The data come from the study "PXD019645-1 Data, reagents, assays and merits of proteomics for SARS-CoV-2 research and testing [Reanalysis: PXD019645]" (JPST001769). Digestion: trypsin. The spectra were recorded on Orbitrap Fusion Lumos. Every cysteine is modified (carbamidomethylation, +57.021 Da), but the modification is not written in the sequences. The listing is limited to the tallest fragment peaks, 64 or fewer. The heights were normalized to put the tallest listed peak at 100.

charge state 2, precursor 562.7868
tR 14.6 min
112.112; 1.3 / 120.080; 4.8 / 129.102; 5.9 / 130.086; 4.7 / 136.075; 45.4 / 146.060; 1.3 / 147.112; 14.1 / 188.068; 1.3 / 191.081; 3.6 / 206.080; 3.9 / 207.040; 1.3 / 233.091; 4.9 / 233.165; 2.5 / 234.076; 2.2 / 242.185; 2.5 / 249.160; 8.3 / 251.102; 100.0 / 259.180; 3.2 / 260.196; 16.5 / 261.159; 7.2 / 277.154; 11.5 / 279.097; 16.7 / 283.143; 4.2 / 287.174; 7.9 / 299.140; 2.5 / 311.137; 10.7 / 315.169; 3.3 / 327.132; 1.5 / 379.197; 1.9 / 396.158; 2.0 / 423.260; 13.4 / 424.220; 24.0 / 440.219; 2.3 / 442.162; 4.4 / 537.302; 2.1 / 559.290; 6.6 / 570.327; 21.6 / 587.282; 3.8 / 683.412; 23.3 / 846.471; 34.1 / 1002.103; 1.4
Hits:
1) DYYLFYLK, 99%
Modified residues: none; Elemental formula: C58H77N9O14; Calculated monoisotopic mass: 1123.5590 Da; Intensity explained: 87%; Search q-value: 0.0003; Neutral mass: 1123.559 Da; Order not fixed by the main ion series: D1-Y2
Assignments: a2 251.102 | Imm-Y 136.075 | y6 846.471 | int YLF 424.220 | y5 683.412 | y4 570.327 | b2 279.097 | y2 260.196 | y1 147.112 | y3 423.260 | y4-NH3 2+ 277.154 | int FY 311.137 | int LF 261.159 | y1-H2O 129.102 | Imm-F 120.080 | y1-NH3 130.086 | b3 442.162 | int FY-CO 283.143 | int YYLF 587.282 | int YY-CO 299.140 | y2-H2O 242.185 | int LF-CO 233.165 | int YYL 440.219 | int YY 327.132